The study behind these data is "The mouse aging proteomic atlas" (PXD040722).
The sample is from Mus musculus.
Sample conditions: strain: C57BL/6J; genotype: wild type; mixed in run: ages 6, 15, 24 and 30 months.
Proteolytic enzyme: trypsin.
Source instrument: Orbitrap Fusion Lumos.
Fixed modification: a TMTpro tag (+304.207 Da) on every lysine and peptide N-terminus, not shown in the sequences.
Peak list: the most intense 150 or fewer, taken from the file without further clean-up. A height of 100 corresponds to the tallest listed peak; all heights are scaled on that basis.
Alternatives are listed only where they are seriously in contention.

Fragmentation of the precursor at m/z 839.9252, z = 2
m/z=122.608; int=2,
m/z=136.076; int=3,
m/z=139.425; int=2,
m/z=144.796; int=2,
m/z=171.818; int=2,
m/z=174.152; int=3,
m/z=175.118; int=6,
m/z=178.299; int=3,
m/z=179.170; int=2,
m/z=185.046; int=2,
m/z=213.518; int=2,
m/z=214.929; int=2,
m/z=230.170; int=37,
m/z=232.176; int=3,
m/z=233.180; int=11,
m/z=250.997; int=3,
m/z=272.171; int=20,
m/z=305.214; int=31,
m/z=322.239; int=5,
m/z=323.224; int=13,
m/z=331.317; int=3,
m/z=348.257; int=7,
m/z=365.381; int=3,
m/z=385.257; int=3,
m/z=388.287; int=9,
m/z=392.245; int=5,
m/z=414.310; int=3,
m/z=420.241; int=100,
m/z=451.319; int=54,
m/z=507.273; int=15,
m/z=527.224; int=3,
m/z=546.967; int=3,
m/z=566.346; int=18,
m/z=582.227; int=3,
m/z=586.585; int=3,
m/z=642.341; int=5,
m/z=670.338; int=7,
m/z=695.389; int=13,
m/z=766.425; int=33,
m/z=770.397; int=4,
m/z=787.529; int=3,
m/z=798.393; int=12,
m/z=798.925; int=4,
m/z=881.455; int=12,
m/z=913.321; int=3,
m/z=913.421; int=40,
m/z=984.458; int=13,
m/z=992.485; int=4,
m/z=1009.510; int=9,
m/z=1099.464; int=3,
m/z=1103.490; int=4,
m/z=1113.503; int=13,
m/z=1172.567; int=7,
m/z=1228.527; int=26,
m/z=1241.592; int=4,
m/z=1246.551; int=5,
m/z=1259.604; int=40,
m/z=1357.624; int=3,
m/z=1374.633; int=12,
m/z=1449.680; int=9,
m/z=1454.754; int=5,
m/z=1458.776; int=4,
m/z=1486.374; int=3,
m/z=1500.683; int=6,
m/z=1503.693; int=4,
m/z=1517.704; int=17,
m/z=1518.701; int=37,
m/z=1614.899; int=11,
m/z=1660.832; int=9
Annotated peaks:
451.319,y1 +K
566.346,y2 +D
695.389,y3 +E
766.425,y4 +A
881.455,y5 +D
1009.510,y6 +Q
1172.567,y7 +Y
1259.604,y8 +S
420.241,b1 +N(deam)
507.273,b2 +S
670.338,b3 +Y
798.393,b4 +Q
913.421,b5 +D
984.458,b6 +A
1113.503,b7 +E
1228.527,b8 +D
992.485,y6-17
1241.592,y8-18
392.245,a1
642.341,a3
770.397,a4
136.076,Y immonium
305.214,whole tag
Proposed peptide: N(deam)SYQDAEDK (99%)
Modifications: deamidation on N1; Error: +0.9 ppm; Matched intensity: 61%; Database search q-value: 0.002; Taxon: Mus musculus; Order taken from the database: none